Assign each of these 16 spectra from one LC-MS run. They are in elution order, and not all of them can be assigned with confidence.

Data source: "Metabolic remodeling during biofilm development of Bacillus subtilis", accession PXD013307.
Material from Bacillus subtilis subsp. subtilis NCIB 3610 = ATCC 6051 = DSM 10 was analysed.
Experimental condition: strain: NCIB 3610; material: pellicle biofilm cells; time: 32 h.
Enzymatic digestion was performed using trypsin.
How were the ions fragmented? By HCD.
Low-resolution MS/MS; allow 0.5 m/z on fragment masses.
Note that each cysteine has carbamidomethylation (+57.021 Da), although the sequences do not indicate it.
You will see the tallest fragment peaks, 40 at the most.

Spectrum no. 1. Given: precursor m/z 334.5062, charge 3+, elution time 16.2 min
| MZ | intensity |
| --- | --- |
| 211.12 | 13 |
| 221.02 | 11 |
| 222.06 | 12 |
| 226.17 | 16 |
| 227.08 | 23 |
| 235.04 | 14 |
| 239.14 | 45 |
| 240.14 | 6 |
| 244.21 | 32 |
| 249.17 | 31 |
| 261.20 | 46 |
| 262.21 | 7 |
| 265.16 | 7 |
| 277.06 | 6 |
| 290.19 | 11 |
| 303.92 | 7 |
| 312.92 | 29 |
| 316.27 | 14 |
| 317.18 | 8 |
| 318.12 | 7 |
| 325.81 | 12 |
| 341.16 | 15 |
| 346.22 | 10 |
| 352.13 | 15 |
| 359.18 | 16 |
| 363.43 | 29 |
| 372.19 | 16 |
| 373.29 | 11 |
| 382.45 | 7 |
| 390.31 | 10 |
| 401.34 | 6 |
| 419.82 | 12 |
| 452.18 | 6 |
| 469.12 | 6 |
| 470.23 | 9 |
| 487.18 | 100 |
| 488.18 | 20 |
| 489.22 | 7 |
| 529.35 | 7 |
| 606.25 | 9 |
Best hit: YLTHPENK
How sure: 0.99
Ions assigned: {"244.21": "y4²⁺", "249.17": "a2", "261.20": "y2", "277.06": "b2", "312.92": "y5²⁺", "363.43": "y6²⁺", "372.19": "y3-H2O", "390.31": "y3", "487.18": "y4", "488.18": "y4+i"}

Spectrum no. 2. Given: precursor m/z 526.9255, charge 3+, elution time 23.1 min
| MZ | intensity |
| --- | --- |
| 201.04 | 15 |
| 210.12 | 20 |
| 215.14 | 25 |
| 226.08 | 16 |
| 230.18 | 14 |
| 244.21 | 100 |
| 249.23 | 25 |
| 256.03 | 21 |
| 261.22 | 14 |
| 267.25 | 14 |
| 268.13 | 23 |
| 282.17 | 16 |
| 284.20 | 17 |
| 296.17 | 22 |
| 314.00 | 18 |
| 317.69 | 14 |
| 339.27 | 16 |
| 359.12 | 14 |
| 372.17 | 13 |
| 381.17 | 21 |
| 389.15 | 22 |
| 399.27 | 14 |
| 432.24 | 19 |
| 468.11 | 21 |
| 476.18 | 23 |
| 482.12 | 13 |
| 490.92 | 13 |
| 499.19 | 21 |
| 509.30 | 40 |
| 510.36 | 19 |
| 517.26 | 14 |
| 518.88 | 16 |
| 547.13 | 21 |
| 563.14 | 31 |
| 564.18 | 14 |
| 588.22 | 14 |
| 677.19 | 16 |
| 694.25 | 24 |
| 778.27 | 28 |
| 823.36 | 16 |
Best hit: ITVVDTGGSGESSGANK
How sure: 0.90
Ions assigned: {"215.14": "b2", "244.21": "y2-NH3", "261.22": "y2", "282.17": "y6²⁺", "296.17": "b3-H2O", "314.00": "b3 or y3-H2O", "372.17": "b8²⁺ or y4-NH3", "389.15": "y4", "476.18": "y5", "563.14": "y6", "564.18": "y6+i"}

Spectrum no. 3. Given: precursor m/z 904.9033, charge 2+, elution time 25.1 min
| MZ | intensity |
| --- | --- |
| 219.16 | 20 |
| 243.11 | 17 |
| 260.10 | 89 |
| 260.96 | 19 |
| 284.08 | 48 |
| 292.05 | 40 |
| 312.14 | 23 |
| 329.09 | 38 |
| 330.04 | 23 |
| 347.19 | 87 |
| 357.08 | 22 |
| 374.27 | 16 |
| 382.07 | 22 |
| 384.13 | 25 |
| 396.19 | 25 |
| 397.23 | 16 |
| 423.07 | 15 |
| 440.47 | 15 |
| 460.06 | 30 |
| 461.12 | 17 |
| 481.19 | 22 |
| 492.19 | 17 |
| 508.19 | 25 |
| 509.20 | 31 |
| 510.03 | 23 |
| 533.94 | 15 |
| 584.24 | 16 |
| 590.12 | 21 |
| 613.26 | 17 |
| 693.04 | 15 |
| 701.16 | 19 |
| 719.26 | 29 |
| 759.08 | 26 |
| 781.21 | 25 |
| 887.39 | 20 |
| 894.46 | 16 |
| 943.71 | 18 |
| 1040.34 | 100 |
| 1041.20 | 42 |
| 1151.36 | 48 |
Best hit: MQSMYQPSHETDNIK
How sure: 0.95
Ions assigned: {"243.11": "b2-NH3 or y2-NH3", "260.10": "y2 or b2", "329.09": "b3-H2O", "347.19": "b3", "357.08": "y3-NH3", "374.27": "y3", "460.06": "b4-H2O", "590.12": "y5", "613.26": "a5", "719.26": "y6", "1040.34": "y9", "1041.20": "y9+i"}

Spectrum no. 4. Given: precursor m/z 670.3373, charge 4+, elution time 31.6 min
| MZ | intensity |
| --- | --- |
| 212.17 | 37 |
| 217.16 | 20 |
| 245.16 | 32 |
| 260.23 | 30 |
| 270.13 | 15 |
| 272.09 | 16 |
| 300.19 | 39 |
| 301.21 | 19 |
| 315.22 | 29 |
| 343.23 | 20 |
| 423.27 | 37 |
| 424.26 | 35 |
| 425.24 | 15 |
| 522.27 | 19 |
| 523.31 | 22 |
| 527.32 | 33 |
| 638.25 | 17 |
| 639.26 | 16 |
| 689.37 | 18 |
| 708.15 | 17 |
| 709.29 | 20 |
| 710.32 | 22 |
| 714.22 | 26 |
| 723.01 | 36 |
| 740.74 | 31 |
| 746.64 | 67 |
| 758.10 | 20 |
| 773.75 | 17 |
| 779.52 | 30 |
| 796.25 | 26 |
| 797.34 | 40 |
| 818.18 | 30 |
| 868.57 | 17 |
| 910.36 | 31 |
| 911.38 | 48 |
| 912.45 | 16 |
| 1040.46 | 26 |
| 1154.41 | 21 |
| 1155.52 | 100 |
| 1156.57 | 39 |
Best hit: ATGLVATSEITHATPASFGSHDHSRK
How sure: 0.90
Ions assigned: {"212.17": "b3-H2O", "315.22": "a4", "343.23": "b4", "527.32": "y4", "689.37": "y19³⁺", "714.22": "y13²⁺", "723.01": "y20³⁺", "746.64": "y21³⁺", "779.52": "y6", "818.18": "y15²⁺", "868.57": "y16²⁺"}

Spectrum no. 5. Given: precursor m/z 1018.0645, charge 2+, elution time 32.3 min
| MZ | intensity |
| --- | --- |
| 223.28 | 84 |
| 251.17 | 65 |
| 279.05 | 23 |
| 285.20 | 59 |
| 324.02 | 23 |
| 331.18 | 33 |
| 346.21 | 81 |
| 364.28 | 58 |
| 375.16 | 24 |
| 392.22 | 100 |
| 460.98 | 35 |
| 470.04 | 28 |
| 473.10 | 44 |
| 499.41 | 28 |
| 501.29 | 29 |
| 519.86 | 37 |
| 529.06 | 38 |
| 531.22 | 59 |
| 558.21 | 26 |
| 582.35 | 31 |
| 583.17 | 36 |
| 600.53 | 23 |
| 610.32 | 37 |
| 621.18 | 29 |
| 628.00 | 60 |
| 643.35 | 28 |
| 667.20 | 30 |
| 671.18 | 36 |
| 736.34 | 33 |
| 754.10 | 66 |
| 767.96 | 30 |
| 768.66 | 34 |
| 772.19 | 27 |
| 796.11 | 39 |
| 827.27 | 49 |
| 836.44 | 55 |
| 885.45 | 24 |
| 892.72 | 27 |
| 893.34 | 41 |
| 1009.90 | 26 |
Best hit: HILHPLLHQNVSDISGVR
How sure: 0.90
Ions assigned: {"223.28": "a2", "251.17": "b2", "331.18": "y3", "346.21": "b3-H2O", "364.28": "b3", "501.29": "b4", "531.22": "y5", "767.96": "y14²⁺", "836.44": "y15²⁺", "893.34": "y16²⁺", "1009.90": "p-NH3²⁺"}

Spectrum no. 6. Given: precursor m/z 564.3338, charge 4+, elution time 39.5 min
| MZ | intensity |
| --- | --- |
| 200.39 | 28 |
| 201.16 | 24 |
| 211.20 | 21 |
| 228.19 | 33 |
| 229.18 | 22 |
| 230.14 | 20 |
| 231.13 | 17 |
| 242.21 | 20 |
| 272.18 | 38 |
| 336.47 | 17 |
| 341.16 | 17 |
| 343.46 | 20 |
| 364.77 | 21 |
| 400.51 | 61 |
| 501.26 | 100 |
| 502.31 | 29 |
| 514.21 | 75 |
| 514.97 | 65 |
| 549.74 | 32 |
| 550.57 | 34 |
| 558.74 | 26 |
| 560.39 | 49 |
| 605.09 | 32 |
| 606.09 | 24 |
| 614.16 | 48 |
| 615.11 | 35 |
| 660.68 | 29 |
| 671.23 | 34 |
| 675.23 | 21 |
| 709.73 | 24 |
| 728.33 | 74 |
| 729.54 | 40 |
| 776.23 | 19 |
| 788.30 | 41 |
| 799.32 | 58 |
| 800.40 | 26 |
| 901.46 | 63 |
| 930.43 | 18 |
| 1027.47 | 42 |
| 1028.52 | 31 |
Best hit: KFSLTKPIIQAPMAGGITKPR
How sure: 0.99
Ions assigned: {"272.18": "y2", "336.47": "y6²⁺", "343.46": "y10³⁺", "364.77": "y7²⁺", "501.26": "y4", "502.31": "y4+i", "514.21": "y10²⁺", "549.74": "y11²⁺", "660.68": "y19³⁺", "671.23": "y6", "709.73": "y20³⁺", "728.33": "y7", "799.32": "y8", "800.40": "y8+i", "930.43": "y9", "1027.47": "y10"}

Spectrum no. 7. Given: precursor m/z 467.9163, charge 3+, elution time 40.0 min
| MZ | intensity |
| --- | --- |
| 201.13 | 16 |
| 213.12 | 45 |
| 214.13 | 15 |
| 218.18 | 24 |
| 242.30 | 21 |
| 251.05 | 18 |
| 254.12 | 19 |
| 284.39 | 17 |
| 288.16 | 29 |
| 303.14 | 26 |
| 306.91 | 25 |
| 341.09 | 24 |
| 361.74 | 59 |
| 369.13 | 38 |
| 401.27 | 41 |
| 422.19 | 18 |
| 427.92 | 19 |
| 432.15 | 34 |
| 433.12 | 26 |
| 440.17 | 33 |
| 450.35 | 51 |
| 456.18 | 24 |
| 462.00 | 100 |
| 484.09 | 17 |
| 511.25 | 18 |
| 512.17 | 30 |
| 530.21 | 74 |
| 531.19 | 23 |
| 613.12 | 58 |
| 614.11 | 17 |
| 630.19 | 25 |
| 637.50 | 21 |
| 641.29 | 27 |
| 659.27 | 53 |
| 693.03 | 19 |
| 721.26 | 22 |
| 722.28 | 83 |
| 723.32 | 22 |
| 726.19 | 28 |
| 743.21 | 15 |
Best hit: QTRDELEELLR
How sure: 0.99
Ions assigned: {"201.13": "y3²⁺", "251.05": "b4²⁺", "288.16": "y2", "369.13": "b3-NH3", "401.27": "y3", "462.00": "p-H2O³⁺", "484.09": "b4-NH3", "530.21": "y4", "531.19": "y4+i", "630.19": "b5", "637.50": "y10²⁺", "641.29": "y5-H2O", "659.27": "y5", "743.21": "b6"}

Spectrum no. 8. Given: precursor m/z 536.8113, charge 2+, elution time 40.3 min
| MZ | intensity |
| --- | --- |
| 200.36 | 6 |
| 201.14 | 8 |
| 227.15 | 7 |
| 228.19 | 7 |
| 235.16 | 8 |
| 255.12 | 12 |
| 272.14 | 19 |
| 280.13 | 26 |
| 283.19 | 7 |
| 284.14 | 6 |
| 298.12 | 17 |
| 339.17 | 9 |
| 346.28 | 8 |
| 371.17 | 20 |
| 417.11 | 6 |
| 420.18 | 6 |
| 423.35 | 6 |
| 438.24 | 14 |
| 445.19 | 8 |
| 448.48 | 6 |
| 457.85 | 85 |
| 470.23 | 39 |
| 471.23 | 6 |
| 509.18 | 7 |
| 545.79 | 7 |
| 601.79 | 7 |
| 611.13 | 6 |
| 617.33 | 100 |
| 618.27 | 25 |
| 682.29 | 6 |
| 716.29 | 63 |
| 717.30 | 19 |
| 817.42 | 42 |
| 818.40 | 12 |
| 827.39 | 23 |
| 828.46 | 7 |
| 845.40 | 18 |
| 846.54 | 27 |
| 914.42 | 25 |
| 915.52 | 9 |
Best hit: SAPTVFVVPR
How sure: 0.99
Ions assigned: {"255.12": "y2-NH3", "272.14": "y2", "339.17": "b4-H2O", "371.17": "y3", "438.24": "b5-H2O", "457.85": "y8²⁺", "470.23": "y4", "471.23": "y4+i", "617.33": "y5", "618.27": "y5+i", "716.29": "y6", "717.30": "y6+i", "817.42": "y7", "818.40": "y7+i", "914.42": "y8", "915.52": "y8+i"}

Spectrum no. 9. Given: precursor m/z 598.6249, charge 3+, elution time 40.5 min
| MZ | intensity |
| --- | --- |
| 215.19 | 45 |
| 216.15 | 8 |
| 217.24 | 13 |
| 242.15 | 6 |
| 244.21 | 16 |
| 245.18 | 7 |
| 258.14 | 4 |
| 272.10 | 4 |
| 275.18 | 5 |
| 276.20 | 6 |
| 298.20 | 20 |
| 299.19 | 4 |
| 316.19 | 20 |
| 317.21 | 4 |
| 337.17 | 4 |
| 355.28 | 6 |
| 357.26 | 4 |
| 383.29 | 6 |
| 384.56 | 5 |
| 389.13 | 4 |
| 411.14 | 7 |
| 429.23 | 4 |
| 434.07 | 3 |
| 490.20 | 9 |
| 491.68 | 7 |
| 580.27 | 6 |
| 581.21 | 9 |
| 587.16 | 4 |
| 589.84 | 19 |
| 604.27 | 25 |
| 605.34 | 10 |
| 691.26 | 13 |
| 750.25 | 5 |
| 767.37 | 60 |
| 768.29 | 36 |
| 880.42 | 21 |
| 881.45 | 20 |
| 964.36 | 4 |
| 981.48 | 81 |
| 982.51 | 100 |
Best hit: MLICCPTNITSVEQK
How sure: 0.90
Ions assigned: {"217.24": "a2", "258.14": "y2-NH3", "275.18": "y2", "490.20": "a4", "691.26": "y6"}

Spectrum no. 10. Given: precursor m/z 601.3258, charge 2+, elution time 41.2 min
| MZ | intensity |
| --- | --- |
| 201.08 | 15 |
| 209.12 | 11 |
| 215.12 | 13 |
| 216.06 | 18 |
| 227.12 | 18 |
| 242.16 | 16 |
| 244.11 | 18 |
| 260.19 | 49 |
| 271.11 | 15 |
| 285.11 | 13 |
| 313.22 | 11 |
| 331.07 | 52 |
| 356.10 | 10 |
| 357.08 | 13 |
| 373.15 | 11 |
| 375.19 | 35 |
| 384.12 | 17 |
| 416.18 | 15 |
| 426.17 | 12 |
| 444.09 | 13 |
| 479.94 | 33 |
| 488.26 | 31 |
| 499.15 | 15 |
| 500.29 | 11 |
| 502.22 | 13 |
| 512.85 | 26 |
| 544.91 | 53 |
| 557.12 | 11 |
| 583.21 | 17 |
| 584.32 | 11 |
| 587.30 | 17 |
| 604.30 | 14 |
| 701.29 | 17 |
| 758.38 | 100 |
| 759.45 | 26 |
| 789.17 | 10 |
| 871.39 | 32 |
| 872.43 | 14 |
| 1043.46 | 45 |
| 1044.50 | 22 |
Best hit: SAGDIGNVIDLK
How sure: 0.99
Ions assigned: {"216.06": "b3", "242.16": "y2-H2O", "260.19": "y2", "331.07": "b4", "357.08": "y3-H2O", "375.19": "y3", "416.18": "a5", "426.17": "b5-H2O", "444.09": "b5", "488.26": "y4", "587.30": "y5", "701.29": "y6", "758.38": "y7", "759.45": "y7+i", "871.39": "y8", "872.43": "y8+i", "1043.46": "y10", "1044.50": "y10+i"}

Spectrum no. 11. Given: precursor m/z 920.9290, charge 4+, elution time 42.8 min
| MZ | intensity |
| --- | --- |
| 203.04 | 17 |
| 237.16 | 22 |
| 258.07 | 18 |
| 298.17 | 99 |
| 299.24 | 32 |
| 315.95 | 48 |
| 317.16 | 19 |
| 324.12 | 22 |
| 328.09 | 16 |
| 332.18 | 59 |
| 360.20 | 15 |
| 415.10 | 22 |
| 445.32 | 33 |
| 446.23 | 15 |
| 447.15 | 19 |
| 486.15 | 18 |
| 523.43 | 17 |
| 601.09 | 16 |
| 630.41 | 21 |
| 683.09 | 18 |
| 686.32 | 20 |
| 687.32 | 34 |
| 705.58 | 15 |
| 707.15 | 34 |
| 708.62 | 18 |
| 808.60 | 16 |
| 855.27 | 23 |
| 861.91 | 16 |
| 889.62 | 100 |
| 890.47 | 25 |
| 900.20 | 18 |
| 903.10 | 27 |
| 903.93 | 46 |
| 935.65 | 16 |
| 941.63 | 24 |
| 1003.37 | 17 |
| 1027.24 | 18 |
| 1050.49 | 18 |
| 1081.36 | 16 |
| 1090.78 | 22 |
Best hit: DSLVM[+15.9949]LGEHVTTDAGTGCVHTAPGHGEDDFIIGQK
How sure: 0.90
Ions assigned: {"203.04": "b2", "258.07": "y2-NH3", "298.17": "b3-H2O", "315.95": "b3", "332.18": "y3", "415.10": "b4", "445.32": "y4", "687.32": "y6-H2O", "705.58": "y6", "808.60": "b24³⁺", "935.65": "y8"}

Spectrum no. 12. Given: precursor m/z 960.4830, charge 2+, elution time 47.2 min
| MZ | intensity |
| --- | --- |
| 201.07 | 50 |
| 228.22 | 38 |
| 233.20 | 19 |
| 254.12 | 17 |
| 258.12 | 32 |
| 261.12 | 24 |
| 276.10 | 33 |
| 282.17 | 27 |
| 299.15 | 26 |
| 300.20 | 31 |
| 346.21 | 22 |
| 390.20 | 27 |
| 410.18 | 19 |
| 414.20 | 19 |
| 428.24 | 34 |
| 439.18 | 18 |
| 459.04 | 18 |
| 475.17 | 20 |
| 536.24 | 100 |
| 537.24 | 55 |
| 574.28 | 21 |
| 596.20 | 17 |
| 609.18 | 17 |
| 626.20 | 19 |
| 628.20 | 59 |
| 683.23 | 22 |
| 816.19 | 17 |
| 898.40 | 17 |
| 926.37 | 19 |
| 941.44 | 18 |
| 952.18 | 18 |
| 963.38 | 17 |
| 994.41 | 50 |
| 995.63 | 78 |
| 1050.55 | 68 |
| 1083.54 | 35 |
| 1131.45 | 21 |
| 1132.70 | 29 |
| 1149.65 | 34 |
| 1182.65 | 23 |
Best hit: EAVQITFHPDVFPYEK
How sure: 0.99
Ions assigned: {"201.07": "b2", "258.12": "y2-H2O", "276.10": "y2", "282.17": "b3-H2O", "300.20": "b3", "410.18": "b4-H2O", "428.24": "b4", "439.18": "y3", "536.24": "y4", "683.23": "y5", "898.40": "a8", "926.37": "b8", "994.41": "y8", "1131.45": "y9"}

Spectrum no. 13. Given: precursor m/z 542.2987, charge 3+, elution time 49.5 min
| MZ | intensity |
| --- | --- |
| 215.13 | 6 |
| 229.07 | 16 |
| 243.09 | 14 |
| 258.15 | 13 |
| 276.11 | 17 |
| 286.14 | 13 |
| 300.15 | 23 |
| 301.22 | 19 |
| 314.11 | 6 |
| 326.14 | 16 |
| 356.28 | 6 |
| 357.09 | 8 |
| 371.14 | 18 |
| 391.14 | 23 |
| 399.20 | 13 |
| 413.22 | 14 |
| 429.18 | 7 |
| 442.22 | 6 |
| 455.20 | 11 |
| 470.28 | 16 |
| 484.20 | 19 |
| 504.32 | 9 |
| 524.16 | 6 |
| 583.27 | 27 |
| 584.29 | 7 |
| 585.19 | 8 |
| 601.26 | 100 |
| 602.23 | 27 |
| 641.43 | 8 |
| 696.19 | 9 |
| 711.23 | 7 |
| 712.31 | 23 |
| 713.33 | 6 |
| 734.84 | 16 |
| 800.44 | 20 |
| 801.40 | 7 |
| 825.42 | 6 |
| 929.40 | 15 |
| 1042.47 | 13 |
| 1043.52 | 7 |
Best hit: AIIDAVLEAQPIDEK
How sure: 0.99
Ions assigned: {"258.15": "y2-H2O", "276.11": "y2", "391.14": "y3", "413.22": "b4", "484.20": "b5", "583.27": "b6", "601.26": "y5", "602.23": "y5+i", "711.23": "y6-H2O", "800.44": "y7", "801.40": "y7+i", "825.42": "b8", "929.40": "y8", "1042.47": "y9", "1043.52": "y9+i"}

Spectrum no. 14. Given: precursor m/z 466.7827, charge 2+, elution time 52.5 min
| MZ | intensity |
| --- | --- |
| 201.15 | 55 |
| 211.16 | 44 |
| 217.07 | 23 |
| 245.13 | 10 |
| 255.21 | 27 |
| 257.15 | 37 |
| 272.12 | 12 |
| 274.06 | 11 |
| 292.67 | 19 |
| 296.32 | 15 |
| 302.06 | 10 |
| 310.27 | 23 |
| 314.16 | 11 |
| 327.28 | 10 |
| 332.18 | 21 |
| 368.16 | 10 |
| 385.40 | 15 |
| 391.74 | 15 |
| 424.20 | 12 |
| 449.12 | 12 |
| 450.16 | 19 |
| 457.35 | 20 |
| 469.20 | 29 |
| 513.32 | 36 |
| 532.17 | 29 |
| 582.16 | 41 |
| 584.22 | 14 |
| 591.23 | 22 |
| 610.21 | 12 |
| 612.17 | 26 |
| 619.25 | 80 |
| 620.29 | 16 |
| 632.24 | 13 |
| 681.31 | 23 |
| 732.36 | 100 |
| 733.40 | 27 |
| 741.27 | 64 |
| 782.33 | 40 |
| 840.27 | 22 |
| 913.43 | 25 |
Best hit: SILSFLPR
How sure: 0.98
Ions assigned: {"201.15": "b2", "272.12": "y2", "296.32": "b3-H2O", "310.27": "y5²⁺", "314.16": "b3", "368.16": "y3-NH3", "385.40": "y3", "532.17": "y4", "619.25": "y5", "620.29": "y5+i", "732.36": "y6", "733.40": "y6+i"}

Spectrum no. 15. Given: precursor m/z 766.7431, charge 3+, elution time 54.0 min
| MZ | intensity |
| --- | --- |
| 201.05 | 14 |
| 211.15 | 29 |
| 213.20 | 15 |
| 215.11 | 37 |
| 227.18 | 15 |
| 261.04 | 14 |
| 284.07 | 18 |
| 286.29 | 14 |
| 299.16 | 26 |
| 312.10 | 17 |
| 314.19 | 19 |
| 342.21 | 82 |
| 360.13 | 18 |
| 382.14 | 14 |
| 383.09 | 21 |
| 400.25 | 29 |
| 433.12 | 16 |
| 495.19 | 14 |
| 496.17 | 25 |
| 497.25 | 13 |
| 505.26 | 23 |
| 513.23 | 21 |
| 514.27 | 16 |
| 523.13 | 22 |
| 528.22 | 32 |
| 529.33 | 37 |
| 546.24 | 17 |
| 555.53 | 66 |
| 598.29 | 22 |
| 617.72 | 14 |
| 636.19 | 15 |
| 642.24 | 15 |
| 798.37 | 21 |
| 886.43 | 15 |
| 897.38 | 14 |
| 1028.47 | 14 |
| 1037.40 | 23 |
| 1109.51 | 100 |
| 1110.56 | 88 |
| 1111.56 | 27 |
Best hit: TIANIIEAYSIPDVSITHGQR
How sure: 0.99
Ions assigned: {"215.11": "b2", "342.21": "y3-H2O", "360.13": "y3", "382.14": "b4-H2O", "383.09": "b4-NH3", "400.25": "b4", "495.19": "b5-H2O or b9²⁺", "496.17": "b5-NH3", "497.25": "y4", "513.23": "b5", "546.24": "y10-H2O²⁺", "555.53": "y10²⁺", "598.29": "y5", "798.37": "y7", "897.38": "y8", "1109.51": "y10", "1110.56": "y10+i"}

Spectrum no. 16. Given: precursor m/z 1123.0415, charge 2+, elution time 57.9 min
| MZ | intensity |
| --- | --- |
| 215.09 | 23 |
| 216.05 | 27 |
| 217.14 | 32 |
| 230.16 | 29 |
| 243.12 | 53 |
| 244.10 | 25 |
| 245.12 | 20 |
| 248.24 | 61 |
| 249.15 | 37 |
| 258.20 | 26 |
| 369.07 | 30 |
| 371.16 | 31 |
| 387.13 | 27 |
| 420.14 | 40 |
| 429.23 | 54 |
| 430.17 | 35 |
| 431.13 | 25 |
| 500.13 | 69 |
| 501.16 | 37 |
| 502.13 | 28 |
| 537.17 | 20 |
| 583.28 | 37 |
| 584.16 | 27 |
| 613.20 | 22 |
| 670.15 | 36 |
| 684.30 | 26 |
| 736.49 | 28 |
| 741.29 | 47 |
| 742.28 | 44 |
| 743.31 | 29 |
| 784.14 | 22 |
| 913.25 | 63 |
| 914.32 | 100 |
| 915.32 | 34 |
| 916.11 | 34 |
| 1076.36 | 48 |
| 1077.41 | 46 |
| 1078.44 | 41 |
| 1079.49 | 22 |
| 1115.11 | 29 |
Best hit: DENAETAAHIANTIASVFQDK
How sure: 0.60
Close rivals: DQLGRSATYKEAYGGFSHEK via the M+1 peak (0.15)
Ions assigned for the first candidate: {"217.14": "a2", "537.17": "y4", "784.14": "b8-H2O"}